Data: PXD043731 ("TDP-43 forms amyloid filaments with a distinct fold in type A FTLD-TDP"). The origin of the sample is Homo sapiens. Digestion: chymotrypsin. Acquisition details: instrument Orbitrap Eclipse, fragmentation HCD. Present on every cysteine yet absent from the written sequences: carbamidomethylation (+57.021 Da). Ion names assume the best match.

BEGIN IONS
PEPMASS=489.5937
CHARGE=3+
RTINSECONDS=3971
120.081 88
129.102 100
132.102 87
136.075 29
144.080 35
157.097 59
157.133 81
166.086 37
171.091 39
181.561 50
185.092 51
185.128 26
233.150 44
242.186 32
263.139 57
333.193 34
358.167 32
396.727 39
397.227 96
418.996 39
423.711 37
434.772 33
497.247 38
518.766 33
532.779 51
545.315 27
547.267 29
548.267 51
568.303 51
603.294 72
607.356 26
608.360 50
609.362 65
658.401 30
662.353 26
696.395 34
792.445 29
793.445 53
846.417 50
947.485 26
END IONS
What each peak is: y1+ +I at 132.102, y2+ +T at 233.150, b5+ at 603.294, b7+ +KD at 846.417, b7++ at 423.711, b8++ +F at 497.247, y10-NH3++ at 547.267, imm F at 120.081
Putative peptide: IRSMDKDFVAATI (prob. 0.90)
Modifications: none | Mass error: -0.4 ppm | Intensity explained: 24% | Bonds covered: 5 of 12 | Cleavage: one end was not made by the enzyme